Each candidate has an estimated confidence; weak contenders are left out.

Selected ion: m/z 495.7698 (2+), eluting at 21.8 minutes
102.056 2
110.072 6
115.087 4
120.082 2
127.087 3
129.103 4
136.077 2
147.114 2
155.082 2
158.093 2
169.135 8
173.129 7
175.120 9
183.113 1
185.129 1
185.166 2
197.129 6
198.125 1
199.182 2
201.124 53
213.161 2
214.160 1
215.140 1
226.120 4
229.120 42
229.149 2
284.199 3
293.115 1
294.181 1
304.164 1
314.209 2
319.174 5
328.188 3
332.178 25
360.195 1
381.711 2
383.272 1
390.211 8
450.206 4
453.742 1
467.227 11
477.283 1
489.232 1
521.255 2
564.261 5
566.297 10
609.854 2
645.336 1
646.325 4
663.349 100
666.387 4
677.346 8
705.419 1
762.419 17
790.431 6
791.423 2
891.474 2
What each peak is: 102.056 immonium E, 136.077 immonium Y, 158.093 y1-NH3, 169.135 internal-VP-CO, 175.120 y1, 185.166 internal-IV-CO, 197.129 internal-VP, 201.124 a2, 213.161 internal-IV, 229.120 b2, 293.115 internal-YE, 304.164 y2, 328.188 b3, 332.178 y5²⁺, 360.195 internal-PVY, 381.711 y6²⁺, 467.227 y3, 566.297 y4, 645.336 y5-H2O, 646.325 y5-NH3, 663.349 y5, 762.419 y6
Potential peptides:
#1 DIVPVYER, 99%
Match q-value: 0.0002

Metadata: Experimental condition: material: cells; genotype: wild type; treatment: electron donor: ethanol; dose: 20 mM; medium: sulfate basal medium with cobalt and vitamin B12; time: mid-exponential phase. Proteins were cut into peptides with trypsin. How were the spectra acquired? On Orbitrap Exploris 480, using HCD.